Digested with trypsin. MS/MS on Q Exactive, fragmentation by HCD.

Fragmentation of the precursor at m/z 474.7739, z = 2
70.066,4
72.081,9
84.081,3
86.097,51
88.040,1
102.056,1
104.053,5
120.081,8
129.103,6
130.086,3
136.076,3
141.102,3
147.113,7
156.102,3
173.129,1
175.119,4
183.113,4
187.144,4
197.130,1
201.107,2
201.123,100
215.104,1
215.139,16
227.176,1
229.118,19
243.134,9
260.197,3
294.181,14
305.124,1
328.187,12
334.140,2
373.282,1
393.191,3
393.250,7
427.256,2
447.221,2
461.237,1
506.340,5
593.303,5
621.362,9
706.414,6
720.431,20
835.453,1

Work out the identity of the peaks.
y_1 147.113
y_2 294.181
y_3 393.250
y_5 621.362
y_6 720.431
b_2 229.118
b_3 328.187
y_1-H2O 129.103
y_1-NH3 130.086
a_1 88.040
a_2 201.123
int(VD) 215.104
int(VDIV) 427.256
imm. V 72.081
imm. K-NH3 84.081
imm. L/I 86.097
imm. F 120.081

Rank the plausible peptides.
DIVDIVFK (confidence 0.99)

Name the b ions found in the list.
b2 and b3.

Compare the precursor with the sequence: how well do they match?
+0.5 ppm, based on a calculated m/z of 474.7737.